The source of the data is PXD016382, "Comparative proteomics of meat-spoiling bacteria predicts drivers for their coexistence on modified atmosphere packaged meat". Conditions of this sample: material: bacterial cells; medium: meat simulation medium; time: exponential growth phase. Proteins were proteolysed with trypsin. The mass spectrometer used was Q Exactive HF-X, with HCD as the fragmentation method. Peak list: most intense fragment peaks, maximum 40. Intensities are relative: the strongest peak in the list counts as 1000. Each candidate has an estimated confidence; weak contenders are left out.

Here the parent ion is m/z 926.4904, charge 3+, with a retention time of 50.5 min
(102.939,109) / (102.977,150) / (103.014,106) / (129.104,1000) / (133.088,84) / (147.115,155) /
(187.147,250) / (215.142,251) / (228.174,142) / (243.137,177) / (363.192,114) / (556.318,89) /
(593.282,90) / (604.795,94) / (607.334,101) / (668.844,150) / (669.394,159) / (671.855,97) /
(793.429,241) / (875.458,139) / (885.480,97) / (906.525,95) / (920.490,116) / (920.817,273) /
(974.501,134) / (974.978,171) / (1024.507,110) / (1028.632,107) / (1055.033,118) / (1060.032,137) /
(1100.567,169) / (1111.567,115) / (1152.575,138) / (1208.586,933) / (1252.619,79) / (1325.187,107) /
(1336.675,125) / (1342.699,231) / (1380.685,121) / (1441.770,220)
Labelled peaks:
147.115 → y1 +K
363.192 → y3 +SE
593.282 → y5 +TE
1208.586 → y10
604.795 → y10 2+
1336.675 → y11 +K
668.844 → y11 2+
1055.033 → y18 2+
1111.567 → y19 2+ +L
1325.187 → y23 2+
556.318 → b5
669.394 → b6 +L
885.480 → b8 +SE
1100.567 → b10 +SQ
607.334 → b11 2+ +L
1342.699 → b12 +E
671.855 → b12 2+
1441.770 → b13 +V
129.104 → y1-H2O
920.490 → prec-H2O 3+
920.817 → prec-NH3 3+
215.142 → int(EL-CO)
228.174 → int(VK)
243.137 → int(EL)
Interpretation: KGQELLSESQLEVKPELFETESEK (confidence 99%)
Intensity explained: 70%
Organism: Carnobacterium maltaromaticum
Measured neutral mass: 2776.449 Da
Residues whose order the peaks leave open: G2-L5, S7-E8, S9-Q10, P15-E19, T20-E21, S22-E23